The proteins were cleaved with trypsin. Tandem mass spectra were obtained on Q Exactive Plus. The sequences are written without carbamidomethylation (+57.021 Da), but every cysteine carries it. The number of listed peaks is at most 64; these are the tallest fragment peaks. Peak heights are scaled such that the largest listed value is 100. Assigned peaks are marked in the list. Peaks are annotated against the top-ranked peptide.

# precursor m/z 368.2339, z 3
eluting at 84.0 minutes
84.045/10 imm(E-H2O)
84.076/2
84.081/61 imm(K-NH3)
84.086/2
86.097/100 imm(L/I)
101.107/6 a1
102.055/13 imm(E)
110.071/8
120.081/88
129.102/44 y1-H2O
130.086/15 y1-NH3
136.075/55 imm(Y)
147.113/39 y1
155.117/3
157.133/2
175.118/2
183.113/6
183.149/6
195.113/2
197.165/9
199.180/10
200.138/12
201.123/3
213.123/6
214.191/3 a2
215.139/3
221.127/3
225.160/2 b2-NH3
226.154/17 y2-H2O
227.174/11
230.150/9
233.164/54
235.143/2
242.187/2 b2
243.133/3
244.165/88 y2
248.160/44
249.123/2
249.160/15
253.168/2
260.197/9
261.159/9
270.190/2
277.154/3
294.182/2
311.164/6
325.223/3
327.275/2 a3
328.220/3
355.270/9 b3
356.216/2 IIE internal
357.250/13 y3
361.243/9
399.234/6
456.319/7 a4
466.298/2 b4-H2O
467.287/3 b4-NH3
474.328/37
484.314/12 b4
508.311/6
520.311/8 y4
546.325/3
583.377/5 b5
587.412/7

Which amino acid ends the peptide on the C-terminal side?
K = lysine.

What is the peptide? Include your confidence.
KIIEVYIPK (secure, 99%)

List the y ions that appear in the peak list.
y1, y2, y3 and y4.

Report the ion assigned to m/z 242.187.
Peak m/z 242.187 -> b2: the first 2 residues (KI), charge 1+.

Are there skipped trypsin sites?
1 left uncut: after K1.